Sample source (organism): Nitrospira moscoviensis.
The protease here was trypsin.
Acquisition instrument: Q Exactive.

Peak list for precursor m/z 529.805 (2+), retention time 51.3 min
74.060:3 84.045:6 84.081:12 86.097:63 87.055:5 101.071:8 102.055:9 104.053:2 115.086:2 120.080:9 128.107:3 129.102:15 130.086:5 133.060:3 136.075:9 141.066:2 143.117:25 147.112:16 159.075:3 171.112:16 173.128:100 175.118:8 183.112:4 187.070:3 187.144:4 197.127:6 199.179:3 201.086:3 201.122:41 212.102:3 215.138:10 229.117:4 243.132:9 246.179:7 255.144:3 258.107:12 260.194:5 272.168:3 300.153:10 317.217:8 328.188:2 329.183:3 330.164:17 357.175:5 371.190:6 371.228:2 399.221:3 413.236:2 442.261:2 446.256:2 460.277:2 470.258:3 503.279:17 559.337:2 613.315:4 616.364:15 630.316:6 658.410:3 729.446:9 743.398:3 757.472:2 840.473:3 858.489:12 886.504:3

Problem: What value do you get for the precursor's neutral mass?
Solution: Multiplying (m/z − 1.00728) by 2 gives a neutral mass of 1057.595 Da.

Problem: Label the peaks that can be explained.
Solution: {"y1 +K": 147.112, "y2 +V": 246.179, "y3 +A": 317.217, "y4 +E": 446.256, "y5 +G": 503.279, "y6 +I": 616.364, "y7 +I": 729.446, "y8 +E": 858.489, "b2 +SL": 201.122, "b3 +E": 330.164, "y1-H2O": 129.102, "y1-NH3": 130.086, "y8-H2O": 840.473, "b2-H2O": 183.112, "a2": 173.128, "int GE-CO": 159.075, "int GE": 187.070, "int EA": 201.086, "int LE-CO": 215.138, "int LE": 243.132, "int GEA": 258.107, "int GEAV": 357.175, "int IGEA": 371.190, "int EIIG": 413.236, "immonium E-H2O": 84.045, "immonium K-NH3": 84.081, "immonium L/I": 86.097, "immonium E": 102.055}

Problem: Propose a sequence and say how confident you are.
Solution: SLEIIGEAVK (confidence 0.99)
Likely also present: AVEVVVAELK/2 at m/z 528.82, with b2 171.112, y2 260.194, b3 300.153, b4 399.221, y4 460.277, y6 658.410